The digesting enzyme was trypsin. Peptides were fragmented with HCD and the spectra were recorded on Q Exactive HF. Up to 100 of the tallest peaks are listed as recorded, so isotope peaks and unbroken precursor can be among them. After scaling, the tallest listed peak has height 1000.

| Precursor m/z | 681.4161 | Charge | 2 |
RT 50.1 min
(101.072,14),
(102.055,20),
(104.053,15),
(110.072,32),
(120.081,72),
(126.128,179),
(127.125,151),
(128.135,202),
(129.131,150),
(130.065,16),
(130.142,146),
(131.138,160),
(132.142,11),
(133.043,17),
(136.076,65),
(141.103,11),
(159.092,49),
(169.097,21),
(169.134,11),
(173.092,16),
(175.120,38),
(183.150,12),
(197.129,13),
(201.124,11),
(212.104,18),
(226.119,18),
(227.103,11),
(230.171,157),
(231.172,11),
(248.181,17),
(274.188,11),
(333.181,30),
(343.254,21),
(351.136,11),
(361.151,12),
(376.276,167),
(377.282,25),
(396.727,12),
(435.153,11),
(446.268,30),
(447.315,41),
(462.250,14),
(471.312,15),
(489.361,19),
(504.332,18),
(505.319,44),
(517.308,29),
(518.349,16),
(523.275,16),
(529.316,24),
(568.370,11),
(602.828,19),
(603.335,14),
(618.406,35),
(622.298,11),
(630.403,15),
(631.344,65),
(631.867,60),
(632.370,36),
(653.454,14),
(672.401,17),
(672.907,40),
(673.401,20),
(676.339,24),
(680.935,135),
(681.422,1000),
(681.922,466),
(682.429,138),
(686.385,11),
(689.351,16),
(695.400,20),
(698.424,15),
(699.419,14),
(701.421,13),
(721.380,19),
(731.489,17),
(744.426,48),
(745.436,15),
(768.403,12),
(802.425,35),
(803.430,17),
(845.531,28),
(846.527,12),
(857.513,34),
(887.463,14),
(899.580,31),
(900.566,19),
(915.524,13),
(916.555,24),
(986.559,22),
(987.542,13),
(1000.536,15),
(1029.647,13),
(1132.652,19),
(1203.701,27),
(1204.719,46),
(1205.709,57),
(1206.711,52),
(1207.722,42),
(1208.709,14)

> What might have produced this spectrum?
{"(+229.16)-CLANLIEK(+229.16)": "confident"}

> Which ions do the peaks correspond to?
128.135 tag reporter | 126.128 tag reporter | 376.276 y1+ | 131.138 tag reporter | 230.171 whole tag | 127.125 tag reporter | 129.131 tag reporter | 130.142 tag reporter | 631.344 b4+ | 744.426 b5+ | 505.319 y2+ | 672.907 precursor-NH3++ | 618.406 y3+ | 857.513 b6+ | 446.268 b2+ | 333.181 b1+ | 517.308 b3+ | 845.531 y5+ | 377.282 y1+ M+1 | 916.555 y6+ | 986.559 b7+ | 102.055 imm. E | 672.401 precursor-H2O++ | 731.489 y4+ | 745.436 b5+ M+1 | 1029.647 y7+ | 231.172 whole tag M+1 | 132.142 tag reporter M+1

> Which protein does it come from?
Complement C2 (Q7TP05), residues 644 to 651 (shared; other genes: 1).

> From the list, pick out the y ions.
y1, y2, y3, y4, y5, y6 and y7.